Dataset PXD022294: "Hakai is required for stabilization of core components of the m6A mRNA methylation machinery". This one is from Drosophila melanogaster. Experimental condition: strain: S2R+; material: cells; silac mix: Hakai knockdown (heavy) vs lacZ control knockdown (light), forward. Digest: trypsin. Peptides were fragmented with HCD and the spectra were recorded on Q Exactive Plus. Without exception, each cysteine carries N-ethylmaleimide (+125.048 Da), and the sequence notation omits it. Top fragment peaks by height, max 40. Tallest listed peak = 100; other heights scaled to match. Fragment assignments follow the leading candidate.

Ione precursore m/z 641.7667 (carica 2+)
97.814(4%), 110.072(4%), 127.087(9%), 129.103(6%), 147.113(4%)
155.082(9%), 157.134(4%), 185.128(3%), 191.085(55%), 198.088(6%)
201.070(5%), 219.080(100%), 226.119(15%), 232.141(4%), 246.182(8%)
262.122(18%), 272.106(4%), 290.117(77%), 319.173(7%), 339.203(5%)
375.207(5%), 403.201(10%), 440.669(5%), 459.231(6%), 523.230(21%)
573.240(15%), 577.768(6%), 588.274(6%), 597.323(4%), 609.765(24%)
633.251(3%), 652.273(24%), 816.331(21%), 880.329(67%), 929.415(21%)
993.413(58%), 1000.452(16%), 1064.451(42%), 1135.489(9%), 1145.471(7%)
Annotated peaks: 232.141 y2; 319.173 y3; 523.230 y5; 652.273 y6; 880.329 y7; 440.669 y7++; 993.413 y8; 1064.451 y9; 1135.489 y10; 219.080 b2; 290.117 b3; 403.201 b4; 459.231 y5-CH4SO; 588.274 y6-CH4SO; 816.331 y7-CH4SO; 929.415 y8-CH4SO; 1000.452 y9-CH4SO; 155.082 b2-CH4SO; 201.070 b2-H2O; 226.119 b3-CH4SO; 272.106 b3-H2O; 339.203 b4-CH4SO; 191.085 a2; 375.207 a4; 609.765 parent-CH4SO++; 633.251 parent-NH3++; 157.134 internal AL-CO; 185.128 internal AL
Likeliest peptide: M(+15.99)AALCEGM(+15.99)SGR
Estimated confidence: 0.99
Elemental formula: C49H83N15O19S3
Calculated monoisotopic mass: 1281.5152 Da
Precursor error: +2.9 ppm
Backbone bonds with an ion: 8 of 10
From protein: ATPase family AAA domain-containing protein 3A homolog (bor, Q9VEX6)
Protein positions: 524-534
Taxon: Drosophila melanogaster